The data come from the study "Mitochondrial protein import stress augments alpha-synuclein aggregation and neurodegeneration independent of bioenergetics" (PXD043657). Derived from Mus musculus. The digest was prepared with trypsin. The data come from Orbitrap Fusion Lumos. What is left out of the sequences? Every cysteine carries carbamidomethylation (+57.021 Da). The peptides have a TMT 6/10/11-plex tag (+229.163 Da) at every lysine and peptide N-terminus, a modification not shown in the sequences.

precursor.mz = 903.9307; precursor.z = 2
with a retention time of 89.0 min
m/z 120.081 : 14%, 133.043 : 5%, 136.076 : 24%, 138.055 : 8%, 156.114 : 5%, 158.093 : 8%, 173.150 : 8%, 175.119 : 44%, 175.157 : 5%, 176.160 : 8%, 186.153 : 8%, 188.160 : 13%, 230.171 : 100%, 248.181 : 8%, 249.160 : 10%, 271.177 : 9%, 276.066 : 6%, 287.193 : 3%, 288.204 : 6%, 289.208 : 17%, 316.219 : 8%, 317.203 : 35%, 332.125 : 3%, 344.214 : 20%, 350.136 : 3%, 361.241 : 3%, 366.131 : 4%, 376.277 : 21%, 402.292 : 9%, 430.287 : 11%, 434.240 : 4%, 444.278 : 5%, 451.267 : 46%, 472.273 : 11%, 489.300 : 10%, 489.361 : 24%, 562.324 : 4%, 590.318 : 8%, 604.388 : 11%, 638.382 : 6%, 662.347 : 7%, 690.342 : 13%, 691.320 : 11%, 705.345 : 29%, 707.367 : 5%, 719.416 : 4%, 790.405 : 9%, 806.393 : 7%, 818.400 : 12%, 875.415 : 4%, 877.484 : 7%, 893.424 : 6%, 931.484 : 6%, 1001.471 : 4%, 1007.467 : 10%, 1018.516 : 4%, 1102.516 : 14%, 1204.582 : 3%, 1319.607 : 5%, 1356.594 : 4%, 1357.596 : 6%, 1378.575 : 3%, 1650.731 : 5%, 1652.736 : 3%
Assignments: y1 +R at 175.119 | y2 +I at 288.204 | y3 +Y at 451.267 | y8 at 1001.471 | y9 +T at 1102.516 | b1 +S at 317.203 | b2 +I at 430.287 | b3 +C at 590.318 | b4 +D at 705.345 | b5 +T at 806.393 | b6 +S at 893.424 | b7 +N at 1007.467 | b10 +FSD at 1356.594 | y1-NH3 at 158.093 | y2-NH3 at 271.177 | y3-NH3 at 434.240 | b6-H2O at 875.415 | a1 at 289.208 | a2 at 402.292 | a3 at 562.324 | CD internal at 276.066 | FSD-H2O internal at 332.125 | FSD internal at 350.136 | SDY internal at 366.131 | immonium F at 120.081 | immonium C(cam) at 133.043 | immonium Y at 136.076 | tag ion at 230.171 | b10 M+1 at 1357.596
Putative IDs:
#1 SICDTSNFSDYIR (near certain, 99%)
Chemical formula: C74[13C]4H120N19[15N]O27S; Calculated mass: 1805.8457 Da; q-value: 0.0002; From protein: Ubiquitin-like modifier-activating enzyme 1 (Uba1, Q02053); Cleavage: one end was not made by the enzyme; Order not shown by the fragments: F8-D10